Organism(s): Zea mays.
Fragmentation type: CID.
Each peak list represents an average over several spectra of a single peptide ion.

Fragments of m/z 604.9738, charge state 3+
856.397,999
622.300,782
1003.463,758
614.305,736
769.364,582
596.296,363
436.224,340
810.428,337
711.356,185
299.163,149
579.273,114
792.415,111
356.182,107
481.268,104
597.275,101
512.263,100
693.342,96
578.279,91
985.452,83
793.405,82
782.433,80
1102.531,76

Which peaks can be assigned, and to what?
436.224 -> y3 +FNR, 622.300 -> y4 +W, 769.364 -> y5 +F, 856.397 -> y6 +S, 1003.463 -> y7 +F, 1102.531 -> y8 +V, 614.305 -> b6, 711.356 -> b7 +P, 810.428 -> b8 +V, 985.452 -> y7-H2O, 481.268 -> b5-H2O, 596.296 -> b6-H2O, 597.275 -> b6-NH3, 693.342 -> b7-H2O, 792.415 -> b8-H2O, 793.405 -> b8-NH3, 782.433 -> a8

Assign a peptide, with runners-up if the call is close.
  QGLISDPVFSFWFNR (0.99)

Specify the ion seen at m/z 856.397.
At m/z 856.397 the ion is y6, which denotes the last 6 residues (SFWFNR), charge 1+.

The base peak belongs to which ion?
m/z 856.397 is due to y6, that is, the last 6 residues (SFWFNR), charge 1+.

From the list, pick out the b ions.
b6, b7 and b8.

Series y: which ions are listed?
y3, y4, y5, y6, y7 and y8.